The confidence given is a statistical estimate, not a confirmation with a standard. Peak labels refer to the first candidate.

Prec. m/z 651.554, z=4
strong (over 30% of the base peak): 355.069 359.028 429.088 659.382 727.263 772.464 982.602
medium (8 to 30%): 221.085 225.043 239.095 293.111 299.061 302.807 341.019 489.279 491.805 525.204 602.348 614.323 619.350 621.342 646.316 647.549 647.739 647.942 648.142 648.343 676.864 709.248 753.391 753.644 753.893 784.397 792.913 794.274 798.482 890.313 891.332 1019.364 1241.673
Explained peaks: 489.279: y4 | 659.382: y6 | 772.464: y7 | 982.602: y9 | 491.805: y9++ | 1241.673: y12 | 621.342: y12++ | 792.913: y15++ | 525.204: b6 | 727.263: b8 | 890.313: b9 | 1019.364: b10 | 676.864: y13-NH3++ | 784.397: y15-NH3++ | 709.248: b8-H2O | 293.111: int. YE
Interpretation: HGSGADSDYENTQSGDPLLGLEGKR [very likely]
Mods: none | Cleavages seen: 9 of 24 | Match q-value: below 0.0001 | Protein match: ARF GTPase-activating protein GIT1 (Git1, Q68FF6) | Organism: Mus musculus | Observed mass: 2602.187 Da | Stretches of unproven order: H1-D6, S7-D8, N11-Q13, S14-D16, P17-L18, G20-L21, E22-R25

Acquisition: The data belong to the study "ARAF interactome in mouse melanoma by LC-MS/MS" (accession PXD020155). Source organism: Mus musculus. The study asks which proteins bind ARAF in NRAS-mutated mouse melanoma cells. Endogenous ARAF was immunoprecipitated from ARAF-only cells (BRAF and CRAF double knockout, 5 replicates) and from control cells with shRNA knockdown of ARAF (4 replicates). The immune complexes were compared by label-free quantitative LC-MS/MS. Sample details: strain: NRAS-mutated mouse melanoma cells; material: cultured melanoma cells; medium: HAM F-12 with 10% fetal bovine serum; extract: anti-ARAF immunoprecipitation, on-bead tryptic digest. Proteins were proteolysed with trypsin. Precursors were fragmented using HCD; instrument: Q Exactive HF-X.